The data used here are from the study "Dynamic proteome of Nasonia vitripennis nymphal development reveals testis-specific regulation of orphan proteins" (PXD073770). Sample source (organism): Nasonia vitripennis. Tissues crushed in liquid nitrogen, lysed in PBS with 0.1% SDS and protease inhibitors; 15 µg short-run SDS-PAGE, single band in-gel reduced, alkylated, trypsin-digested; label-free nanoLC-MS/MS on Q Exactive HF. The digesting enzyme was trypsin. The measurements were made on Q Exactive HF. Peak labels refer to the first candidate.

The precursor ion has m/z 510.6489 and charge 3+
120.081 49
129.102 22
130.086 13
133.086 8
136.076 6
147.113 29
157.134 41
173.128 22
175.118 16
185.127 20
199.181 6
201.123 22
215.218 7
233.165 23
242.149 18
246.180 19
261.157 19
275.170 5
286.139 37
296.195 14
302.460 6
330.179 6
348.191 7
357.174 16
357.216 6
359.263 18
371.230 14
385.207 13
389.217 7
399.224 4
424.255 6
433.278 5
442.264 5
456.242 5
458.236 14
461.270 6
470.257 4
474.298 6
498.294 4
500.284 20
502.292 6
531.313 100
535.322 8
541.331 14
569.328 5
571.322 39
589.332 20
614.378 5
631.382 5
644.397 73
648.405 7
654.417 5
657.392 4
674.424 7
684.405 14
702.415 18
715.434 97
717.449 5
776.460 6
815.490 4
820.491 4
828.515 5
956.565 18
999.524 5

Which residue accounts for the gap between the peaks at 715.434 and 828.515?
Measured gap 113.081 versus residue mass 113.084: a match to leucine or isoleucine (L/I).

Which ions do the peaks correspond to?
120.081 (immonium F), 129.102 (y1-H2O), 130.086 (y1-NH3), 147.113 (y1), 157.134 (AI-CO internal), 173.128 (a2), 185.127 (AI internal), 201.123 (b2), 233.165 (LF-CO internal), 242.149 (IGA internal), 246.180 (y2), 261.157 (LF internal), 286.139 (IGD internal), 296.195 (b3-H2O), 330.179 (SLF-H2O internal), 348.191 (SLF internal), 357.174 (AIGD internal), 359.263 (y3), 385.207 (GDLV internal), 389.217 (FIGA internal), 399.224 (IGDL internal), 433.278 (a4), 461.270 (b4), 474.298 (y4), 531.313 (y5), 631.382 (b6), 644.397 (y6), 674.424 (a7), 684.405 (b7-H2O), 702.415 (b7), 715.434 (y7), 815.490 (b8), 828.515 (y8), 956.565 (y10)

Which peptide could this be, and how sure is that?
LSLFIGAIAIGDLVK 99%